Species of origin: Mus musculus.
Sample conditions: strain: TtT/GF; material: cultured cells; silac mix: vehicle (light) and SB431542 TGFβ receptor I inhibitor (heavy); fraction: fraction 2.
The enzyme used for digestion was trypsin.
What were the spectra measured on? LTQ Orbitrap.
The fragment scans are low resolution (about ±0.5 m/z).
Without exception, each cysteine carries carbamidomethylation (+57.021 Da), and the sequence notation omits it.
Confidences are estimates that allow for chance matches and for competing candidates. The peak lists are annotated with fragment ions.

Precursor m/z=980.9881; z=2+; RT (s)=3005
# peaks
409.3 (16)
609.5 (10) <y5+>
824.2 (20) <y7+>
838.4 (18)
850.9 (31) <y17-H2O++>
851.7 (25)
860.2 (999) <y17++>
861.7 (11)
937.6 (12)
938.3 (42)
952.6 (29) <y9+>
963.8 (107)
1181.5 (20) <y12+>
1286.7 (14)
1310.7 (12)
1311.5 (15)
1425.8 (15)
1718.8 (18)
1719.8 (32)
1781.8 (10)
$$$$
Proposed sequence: NQPPVDEGATGASQSLLDR[Label:13C(6)], good
PTMs: a heavy SILAC label on R19; Bond coverage: 5 of 18; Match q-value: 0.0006; Protein match: Syndecan-1 (Sdc1, P18828); Residues: 232-250; Order taken from the database: N1-Q2, P3-E7, G8-T10, G11-A12, S13-Q14, S15-R19